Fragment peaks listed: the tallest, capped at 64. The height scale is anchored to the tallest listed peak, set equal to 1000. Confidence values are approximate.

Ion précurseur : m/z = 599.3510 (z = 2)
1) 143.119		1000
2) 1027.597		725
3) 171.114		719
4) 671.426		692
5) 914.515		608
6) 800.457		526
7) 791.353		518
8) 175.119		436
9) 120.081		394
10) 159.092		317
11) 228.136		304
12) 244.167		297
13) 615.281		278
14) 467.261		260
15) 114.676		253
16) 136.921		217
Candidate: AVLNEAAQILR, probability 99%
Explained intensity: 66% | Cleavages seen: 5 of 10 | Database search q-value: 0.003 | Protein match: RNA transcription, translation and transport factor protein (RTRAF, Q9Y224) | Measured neutral mass: 1196.687 Da | Peptide ends: one end was not made by the enzyme
Fragment matches:
ion	m/z
y1	175.119
y6	671.426
y7	800.457
y8	914.515
y9	1027.597
b2	171.114
a2	143.119
internal-LN	228.136

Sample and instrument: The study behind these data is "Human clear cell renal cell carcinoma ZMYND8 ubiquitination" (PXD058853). The sample comes from Homo sapiens. Conditions of this sample: strain: HEK293T; material: cell lysate immunoprecipitate; genotype: overexpression of tagged ZMYND8, ubiquitin and SPOP. The digestion used trypsin. MS instrument: LTQ Orbitrap Elite. Fragment peaks have been charge-reduced to 1+ wherever their charge could be determined.